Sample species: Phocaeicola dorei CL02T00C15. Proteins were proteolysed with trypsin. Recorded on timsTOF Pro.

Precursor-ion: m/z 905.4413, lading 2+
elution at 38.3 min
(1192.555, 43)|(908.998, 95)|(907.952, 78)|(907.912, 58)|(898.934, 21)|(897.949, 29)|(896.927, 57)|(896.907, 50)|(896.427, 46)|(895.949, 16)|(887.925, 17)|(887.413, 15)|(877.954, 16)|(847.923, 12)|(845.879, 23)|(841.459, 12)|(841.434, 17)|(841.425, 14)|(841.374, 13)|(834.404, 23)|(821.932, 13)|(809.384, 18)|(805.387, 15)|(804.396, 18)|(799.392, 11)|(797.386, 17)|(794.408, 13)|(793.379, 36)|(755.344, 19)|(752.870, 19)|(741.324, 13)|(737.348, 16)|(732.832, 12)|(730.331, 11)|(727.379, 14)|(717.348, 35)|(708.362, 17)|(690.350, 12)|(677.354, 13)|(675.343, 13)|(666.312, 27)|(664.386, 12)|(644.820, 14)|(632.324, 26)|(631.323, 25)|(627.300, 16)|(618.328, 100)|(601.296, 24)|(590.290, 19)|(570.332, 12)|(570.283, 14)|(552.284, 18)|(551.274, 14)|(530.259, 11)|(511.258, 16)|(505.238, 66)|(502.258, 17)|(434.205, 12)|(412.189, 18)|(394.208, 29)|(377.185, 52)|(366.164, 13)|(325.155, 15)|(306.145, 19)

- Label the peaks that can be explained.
  * 551.274 = y5
* 666.312 = y6 +D
* 737.348 = y7 +A
* 1192.555 = y12
* 717.348 = y14^2 +QI
* 752.870 = y15^2 +A
* 834.404 = y16^2 +Y
* 306.145 = b3 +AAY
* 377.185 = b4 +A
* 505.238 = b5 +Q
* 618.328 = b6 +I
* 675.343 = b7 +G
* 804.396 = b8 +E
* 601.296 = b6-NH3
* 887.413 = b9-H2O
* 896.427 = precursor-H2O^2
* 896.927 = precursor-NH3^2
* 434.205 = internal AYAQ

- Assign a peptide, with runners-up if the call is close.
  * AAYAQIGETPAADAEFGK (prob. 99%)

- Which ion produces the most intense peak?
  Peak m/z 618.328 -> b6: the first 6 residues (AAYAQI), charge 1+.